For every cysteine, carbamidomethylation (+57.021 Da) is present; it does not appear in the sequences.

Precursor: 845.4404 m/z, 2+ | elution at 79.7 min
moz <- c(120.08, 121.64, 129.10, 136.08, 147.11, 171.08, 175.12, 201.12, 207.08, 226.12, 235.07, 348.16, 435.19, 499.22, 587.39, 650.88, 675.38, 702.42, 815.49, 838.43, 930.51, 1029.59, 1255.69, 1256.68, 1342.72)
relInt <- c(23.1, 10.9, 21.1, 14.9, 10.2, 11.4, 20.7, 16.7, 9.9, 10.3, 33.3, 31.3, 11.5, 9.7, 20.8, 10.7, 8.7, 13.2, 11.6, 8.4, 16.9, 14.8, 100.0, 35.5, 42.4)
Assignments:
m/z 175.12: y1 +R
m/z 587.39: y5
m/z 702.42: y6 +D
m/z 815.49: y7 +L
m/z 930.51: y8 +D
m/z 1029.59: y9 +V
m/z 1255.69: y11 +PE
m/z 1342.72: y12 +S
m/z 235.07: b2 +M[+15.9949]S
m/z 348.16: b3 +L
m/z 435.19: b4 +S
m/z 171.08: b2-CH4SO
m/z 207.08: a2
m/z 201.12: int. SL
Candidate sequences:
1) M[+15.9949]SLSPEVDLDSLIVR, 99%
Mods: oxidation on M1
Chemical formula: C72H124N18O26S
Monoisotopic mass: 1688.8655 Da
Mass error: +0.4 ppm
Bonds covered: 9 of 14
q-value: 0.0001
Taxon: Aspergillus brasiliensis
Order not shown by the fragments: M1-S2, P5-E6, S11-V14

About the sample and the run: The origin of the sample is Aspergillus brasiliensis CBS 101740. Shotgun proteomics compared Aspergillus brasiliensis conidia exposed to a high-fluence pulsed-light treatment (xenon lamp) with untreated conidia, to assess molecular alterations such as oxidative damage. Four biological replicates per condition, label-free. Sample details: strain: CBS 101740; material: conidia; treatment: pulsed light; dose: 1.24 J/cm2. The proteins had been digested by trypsin. Tandem mass spectra were obtained on Q Exactive HF.